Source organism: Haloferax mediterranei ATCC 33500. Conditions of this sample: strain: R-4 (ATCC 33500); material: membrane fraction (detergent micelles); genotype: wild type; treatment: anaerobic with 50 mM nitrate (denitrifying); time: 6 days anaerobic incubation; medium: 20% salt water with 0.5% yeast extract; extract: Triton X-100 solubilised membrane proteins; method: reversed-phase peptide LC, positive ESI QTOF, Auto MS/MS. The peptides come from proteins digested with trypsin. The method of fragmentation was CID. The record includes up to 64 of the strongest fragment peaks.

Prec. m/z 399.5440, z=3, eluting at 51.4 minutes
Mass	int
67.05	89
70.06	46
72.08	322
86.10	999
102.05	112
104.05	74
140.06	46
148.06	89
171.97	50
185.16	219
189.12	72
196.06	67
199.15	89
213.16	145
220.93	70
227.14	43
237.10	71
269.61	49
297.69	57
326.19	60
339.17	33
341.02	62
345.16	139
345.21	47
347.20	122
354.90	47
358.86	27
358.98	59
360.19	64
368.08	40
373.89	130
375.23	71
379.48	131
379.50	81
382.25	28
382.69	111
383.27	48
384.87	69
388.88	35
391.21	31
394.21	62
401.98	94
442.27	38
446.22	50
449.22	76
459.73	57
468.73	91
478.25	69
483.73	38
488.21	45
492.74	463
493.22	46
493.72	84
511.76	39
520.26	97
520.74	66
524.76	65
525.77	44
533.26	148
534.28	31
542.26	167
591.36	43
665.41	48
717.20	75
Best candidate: unknown
Observed mass: 1195.610 Da